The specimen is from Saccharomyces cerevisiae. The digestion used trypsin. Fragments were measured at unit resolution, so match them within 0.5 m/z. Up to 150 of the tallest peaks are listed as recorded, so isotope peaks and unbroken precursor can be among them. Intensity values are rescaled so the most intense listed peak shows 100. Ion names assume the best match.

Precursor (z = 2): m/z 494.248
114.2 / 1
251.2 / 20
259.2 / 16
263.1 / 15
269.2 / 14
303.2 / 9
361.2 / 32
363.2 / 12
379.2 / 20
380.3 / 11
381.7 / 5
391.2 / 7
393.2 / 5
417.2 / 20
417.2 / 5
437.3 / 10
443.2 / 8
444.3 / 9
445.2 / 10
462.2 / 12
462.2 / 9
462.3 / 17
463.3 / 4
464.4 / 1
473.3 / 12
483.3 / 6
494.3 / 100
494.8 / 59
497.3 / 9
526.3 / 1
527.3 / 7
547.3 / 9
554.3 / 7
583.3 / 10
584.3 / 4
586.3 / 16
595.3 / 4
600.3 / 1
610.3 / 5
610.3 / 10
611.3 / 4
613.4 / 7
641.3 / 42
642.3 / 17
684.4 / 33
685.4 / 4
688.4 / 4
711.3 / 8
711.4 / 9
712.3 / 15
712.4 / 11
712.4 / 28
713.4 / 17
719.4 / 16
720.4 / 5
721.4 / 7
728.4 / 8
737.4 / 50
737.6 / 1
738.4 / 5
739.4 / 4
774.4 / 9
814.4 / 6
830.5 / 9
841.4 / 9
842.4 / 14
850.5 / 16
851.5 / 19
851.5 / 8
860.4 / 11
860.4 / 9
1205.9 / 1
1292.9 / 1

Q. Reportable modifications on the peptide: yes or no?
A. No.

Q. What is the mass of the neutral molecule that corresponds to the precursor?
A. 986.481 Da [(m/z − 1.00728) × 2].

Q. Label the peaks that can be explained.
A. [(462.3, "y4"), (737.4, "y6 +QF"), (850.5, "y7 +I"), (251.2, "b2 +HI"), (379.2, "b3 +Q"), (526.3, "b4 +F"), (641.3, "b5 +D"), (712.4, "b6 +A"), (841.4, "b7 +E"), (259.2, "y2-NH3"), (444.3, "y4-H2O"), (445.2, "y4-NH3"), (361.2, "b3-H2O"), (613.4, "a5"), (463.3, "y4 13C"), (642.3, "b5 13C"), (713.4, "b6 13C")]

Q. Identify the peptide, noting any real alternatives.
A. HIQFDAEK
Confidence: almost certain, 99%

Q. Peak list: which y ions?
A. y4, y6 and y7.

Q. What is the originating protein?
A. FAS1 domain-containing protein YLR001C (YLR001C, Q07895), residues 320 to 327.

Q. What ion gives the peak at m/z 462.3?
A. Assignment for m/z 462.3: y4, i.e. the last 4 residues (DAEK), charge 1+.

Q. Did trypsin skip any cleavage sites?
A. No missed cleavages.